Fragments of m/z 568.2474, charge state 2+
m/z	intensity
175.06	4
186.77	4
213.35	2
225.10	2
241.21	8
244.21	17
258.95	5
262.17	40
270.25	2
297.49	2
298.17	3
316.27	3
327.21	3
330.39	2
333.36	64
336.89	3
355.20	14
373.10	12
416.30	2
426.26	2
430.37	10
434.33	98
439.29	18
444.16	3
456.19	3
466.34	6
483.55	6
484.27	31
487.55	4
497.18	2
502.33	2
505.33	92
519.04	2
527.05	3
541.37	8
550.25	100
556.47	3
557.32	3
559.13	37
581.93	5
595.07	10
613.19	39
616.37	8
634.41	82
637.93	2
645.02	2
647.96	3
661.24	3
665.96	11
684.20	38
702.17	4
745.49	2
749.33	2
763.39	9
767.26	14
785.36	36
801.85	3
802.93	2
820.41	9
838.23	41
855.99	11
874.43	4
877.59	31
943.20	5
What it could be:
  EEGGEEATASR, firm
PTMs: none; Backbone bonds with an ion: 9 of 10; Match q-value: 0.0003; Protein match: DNA-directed RNA polymerase subunit beta' (rpoC, A0A5D0WIR9); Location: 1085-1095; Taxon: Acetobacterium wieringae; Stretches of unproven order: none
Marked peaks:
y1 175.06
b2-18 241.21
y2-18 or y5-18^2+ 244.21
y2 262.17
b3-18 298.17
y3 333.36
b4-18 355.20
b4 373.10
y4-18 416.30
y9-18^2+ 430.37
y4 434.33
y9^2+ 439.29
b5-18 484.27
b5 502.33
y5 505.33
p-18^2+ 559.13
y6-18 616.37
y6 634.41
b7 702.17
y7-18 745.49
y7 763.39
b8-18 785.36
y8 820.41
b9 874.43
y9 877.59

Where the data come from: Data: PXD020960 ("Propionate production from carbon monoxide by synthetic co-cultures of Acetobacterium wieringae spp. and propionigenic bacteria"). Species in the dataset: Acetobacterium wieringae and Anaerotignum neopropionicum DSM 3847. Cell pellets lysed in SDS buffer with sonication; 60 µg protein run shortly on SDS-PAGE, lane cut into four slices, reduced, alkylated, in-gel trypsin digested, C18 cleanup; nanoLC C18 reversed phase, LTQ-Orbitrap XL positive mode, data-dependent CID MS/MS, label-free quantitation. Proteolysis: trypsin. Fragmentation used: CID. Fragments were measured at unit resolution, so match them within 0.5 m/z.